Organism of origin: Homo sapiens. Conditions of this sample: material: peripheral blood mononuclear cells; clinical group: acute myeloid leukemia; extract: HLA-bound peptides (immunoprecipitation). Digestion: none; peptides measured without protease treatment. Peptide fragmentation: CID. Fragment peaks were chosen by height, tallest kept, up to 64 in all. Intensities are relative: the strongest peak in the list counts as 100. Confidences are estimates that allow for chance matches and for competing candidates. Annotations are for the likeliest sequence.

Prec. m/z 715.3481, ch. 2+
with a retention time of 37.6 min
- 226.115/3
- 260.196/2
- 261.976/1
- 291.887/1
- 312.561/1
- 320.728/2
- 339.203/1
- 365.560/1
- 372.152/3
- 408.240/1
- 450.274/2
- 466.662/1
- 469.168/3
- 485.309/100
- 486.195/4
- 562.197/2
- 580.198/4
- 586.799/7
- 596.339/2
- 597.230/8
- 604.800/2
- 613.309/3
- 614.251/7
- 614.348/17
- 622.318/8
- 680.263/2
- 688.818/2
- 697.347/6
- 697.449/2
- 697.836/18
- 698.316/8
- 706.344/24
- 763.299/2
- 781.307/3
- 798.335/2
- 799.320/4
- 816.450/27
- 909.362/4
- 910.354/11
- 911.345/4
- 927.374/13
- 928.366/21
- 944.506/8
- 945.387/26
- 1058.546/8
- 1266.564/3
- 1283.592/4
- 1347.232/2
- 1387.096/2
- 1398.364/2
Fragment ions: {"y2": 260.196, "y4": 485.309, "y5": 614.348, "y7": 816.450, "y8": 944.506, "y9": 1058.546, "y10²⁺": 586.799, "y11²⁺": 622.318, "b4": 372.152, "b5": 486.195, "b6": 614.251, "b9": 945.387, "b12": 1283.592, "y5-H2O": 596.339, "y11-H2O²⁺": 613.309, "b5-NH3": 469.168, "b6-NH3": 597.230, "b8-H2O": 798.335, "b8-NH3": 799.320, "b9-H2O": 927.374, "b9-NH3": 928.366, "b12-NH3": 1266.564, "precursor-H2O²⁺": 706.344, "int(PQL)": 339.203}
Sequences that fit:
- ADANNQTTEPQLK, 99%
Chemical formula: C58H96N18O24; Monoisotopic mass: 1428.6845 Da; Precursor mass error: -2.0 ppm; Explained intensity: 78%; Bond coverage: 9 of 12; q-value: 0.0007; Protein match: Neutrophil cytosol factor 2 (NCF2, P19878); Location: 445-457; Observed mass: 1428.682 Da